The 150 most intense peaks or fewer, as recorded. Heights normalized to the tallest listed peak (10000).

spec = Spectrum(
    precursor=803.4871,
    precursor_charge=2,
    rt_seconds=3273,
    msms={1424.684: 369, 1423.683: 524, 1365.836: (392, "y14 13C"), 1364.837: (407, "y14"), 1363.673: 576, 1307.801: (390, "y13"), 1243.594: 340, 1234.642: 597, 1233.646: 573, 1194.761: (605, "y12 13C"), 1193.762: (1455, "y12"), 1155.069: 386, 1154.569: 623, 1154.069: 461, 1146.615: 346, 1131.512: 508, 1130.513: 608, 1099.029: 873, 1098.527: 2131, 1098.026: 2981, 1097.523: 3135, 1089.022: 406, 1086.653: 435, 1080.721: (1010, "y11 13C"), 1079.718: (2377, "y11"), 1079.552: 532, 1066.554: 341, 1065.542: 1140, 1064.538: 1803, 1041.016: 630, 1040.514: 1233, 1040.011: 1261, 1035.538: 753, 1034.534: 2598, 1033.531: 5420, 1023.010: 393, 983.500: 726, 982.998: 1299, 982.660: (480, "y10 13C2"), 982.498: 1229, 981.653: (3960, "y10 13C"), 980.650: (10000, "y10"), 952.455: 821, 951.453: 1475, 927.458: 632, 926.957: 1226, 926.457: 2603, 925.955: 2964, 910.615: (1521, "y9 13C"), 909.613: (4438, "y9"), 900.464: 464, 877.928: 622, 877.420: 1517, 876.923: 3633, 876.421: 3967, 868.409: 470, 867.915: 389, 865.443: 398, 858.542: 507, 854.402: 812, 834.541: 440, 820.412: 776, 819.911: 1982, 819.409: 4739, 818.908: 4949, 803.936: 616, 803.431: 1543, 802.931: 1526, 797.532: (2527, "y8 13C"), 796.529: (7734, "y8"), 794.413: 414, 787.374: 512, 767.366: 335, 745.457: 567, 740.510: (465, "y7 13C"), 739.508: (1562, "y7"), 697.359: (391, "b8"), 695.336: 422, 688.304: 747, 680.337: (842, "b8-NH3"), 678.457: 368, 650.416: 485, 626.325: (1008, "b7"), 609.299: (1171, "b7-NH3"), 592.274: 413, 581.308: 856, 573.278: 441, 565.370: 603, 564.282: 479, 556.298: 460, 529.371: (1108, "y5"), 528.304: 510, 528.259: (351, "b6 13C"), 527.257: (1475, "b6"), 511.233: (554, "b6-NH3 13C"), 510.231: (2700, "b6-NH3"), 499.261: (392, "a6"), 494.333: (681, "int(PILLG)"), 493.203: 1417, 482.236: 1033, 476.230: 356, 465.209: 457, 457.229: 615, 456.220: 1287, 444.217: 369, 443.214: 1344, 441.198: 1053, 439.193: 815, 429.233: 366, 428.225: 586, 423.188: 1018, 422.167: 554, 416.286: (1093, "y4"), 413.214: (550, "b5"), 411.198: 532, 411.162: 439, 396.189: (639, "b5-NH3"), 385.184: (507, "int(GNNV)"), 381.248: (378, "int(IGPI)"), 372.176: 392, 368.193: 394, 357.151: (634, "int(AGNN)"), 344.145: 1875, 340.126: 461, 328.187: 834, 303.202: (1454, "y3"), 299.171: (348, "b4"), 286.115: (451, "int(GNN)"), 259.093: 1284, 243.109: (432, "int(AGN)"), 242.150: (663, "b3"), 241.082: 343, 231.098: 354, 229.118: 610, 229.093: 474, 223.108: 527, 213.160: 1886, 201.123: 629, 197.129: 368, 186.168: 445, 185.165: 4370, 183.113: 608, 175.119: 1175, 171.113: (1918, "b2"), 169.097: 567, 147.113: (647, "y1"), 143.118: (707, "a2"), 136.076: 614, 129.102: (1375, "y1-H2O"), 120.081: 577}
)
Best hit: VAAGNNVAIGPILLGVK - 99%
Modifications: none
Formula: C73H128N20O20
Monoisotopic mass: 1604.9614 Da
Precursor neutral mass: 1604.960 Da
Order not fixed by the main ion series: V1-A2, P11-I12, G15-V16

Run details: The sample under study is from Cupriavidus necator H16. Recorded for this sample: strain: H16 (DSM 428); genome: GCA_000009285.2; material: whole cells; setting: chemostat steady state; medium: minimal medium, ammonium limitation (fructose carbon source); dilution rate: 0.20 per hour. The peptides result from digestion with trypsin. Instrument and fragmentation method: Q Exactive HF, HCD.